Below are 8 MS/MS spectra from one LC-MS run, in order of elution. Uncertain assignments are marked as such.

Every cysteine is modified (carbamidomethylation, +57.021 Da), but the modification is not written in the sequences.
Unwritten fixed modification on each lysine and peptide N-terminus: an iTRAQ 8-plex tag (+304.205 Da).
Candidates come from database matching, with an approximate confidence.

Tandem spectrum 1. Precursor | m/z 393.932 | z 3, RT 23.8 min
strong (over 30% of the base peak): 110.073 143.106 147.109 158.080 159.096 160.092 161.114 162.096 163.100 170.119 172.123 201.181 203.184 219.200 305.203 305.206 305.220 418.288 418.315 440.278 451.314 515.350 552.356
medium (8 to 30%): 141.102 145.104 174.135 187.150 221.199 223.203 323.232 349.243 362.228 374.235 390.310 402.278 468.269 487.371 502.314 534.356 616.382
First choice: unidentified

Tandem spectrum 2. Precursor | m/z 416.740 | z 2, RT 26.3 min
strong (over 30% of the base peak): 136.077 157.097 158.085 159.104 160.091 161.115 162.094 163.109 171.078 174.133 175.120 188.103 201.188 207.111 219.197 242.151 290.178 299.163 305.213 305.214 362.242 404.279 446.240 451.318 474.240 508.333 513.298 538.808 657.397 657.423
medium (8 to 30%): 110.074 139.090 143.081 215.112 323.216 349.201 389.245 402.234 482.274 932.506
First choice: unknown

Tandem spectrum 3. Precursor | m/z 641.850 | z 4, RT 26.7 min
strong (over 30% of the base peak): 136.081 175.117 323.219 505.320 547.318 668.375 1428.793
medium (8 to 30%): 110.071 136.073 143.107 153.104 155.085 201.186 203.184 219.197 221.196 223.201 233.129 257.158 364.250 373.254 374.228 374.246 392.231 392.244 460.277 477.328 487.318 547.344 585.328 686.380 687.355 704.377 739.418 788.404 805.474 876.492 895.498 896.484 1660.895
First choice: no peptide assigned

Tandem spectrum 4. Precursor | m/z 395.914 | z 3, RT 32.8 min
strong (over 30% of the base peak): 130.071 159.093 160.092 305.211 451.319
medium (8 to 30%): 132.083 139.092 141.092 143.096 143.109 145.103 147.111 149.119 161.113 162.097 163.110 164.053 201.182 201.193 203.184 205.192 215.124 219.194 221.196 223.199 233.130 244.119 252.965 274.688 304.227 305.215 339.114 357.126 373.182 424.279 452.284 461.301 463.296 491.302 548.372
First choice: no confident match

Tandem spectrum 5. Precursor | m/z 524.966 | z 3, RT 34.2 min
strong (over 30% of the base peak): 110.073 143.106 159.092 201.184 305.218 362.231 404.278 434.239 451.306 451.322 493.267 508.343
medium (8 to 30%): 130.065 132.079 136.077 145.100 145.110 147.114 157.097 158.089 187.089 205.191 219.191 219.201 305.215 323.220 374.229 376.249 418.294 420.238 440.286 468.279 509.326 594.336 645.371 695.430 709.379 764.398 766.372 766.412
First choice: unassigned

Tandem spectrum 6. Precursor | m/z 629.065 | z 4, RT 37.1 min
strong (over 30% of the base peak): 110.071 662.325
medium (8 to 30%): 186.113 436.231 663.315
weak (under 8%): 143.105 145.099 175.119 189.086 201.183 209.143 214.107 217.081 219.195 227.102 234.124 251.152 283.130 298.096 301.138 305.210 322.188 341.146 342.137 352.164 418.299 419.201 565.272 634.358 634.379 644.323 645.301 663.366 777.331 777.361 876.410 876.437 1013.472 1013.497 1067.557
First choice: none found

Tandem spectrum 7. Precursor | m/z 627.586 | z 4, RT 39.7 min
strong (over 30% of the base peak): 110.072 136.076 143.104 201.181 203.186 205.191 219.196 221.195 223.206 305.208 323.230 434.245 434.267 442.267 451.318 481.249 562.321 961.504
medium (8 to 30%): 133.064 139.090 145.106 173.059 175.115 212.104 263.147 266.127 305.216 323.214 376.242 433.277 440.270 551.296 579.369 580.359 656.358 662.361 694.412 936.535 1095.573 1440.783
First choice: EQQTVATLHQMLEDQK
Match confidence: 0.65
Peaks accounted for: [(451.318, "y1"), (110.072, "immonium H"), (562.321, "b2"), (305.216, "tag ion"), (1440.783, "b10"), (936.535, "y5"), (579.369, "y2"), (694.412, "y3")]

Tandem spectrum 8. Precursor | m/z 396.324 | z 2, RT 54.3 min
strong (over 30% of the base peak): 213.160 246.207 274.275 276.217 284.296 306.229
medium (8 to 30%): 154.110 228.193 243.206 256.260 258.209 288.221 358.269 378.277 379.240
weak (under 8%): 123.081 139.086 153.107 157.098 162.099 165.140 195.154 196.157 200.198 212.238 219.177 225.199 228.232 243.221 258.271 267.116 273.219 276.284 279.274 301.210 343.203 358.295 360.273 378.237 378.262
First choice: no peptide assigned

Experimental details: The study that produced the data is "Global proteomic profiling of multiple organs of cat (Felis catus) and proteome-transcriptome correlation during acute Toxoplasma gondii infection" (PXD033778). The specimen is from Felis catus. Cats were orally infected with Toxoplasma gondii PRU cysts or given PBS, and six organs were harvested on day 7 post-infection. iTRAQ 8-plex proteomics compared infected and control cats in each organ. Cleavage enzyme: trypsin. Recorded on TripleTOF 5600.